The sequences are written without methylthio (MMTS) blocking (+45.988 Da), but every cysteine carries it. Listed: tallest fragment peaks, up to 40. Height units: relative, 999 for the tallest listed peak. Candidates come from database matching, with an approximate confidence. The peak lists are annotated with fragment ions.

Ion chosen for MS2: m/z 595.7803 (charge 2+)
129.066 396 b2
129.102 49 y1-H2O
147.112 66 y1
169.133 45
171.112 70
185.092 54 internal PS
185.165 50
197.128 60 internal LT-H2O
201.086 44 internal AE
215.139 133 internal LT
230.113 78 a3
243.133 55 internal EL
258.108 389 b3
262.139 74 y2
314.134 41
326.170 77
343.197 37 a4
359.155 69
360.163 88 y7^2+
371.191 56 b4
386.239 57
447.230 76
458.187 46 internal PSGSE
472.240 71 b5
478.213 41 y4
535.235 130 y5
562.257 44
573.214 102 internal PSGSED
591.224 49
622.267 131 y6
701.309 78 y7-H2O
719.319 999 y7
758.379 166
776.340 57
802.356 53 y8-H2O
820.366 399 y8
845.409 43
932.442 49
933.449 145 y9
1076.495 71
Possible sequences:
- GAELTPSGSEDK | secure, 99%
Mods: none; Error: -0.2 ppm; Explained intensity: 80%; Bonds covered: 9 of 11; Stretches of unproven order: G1-A2, S9-E10

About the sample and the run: The sample under study is from Marchantia polymorpha. Digestion enzyme: trypsin. MS instrument: Orbitrap Exploris 480 | fragmentation: HCD.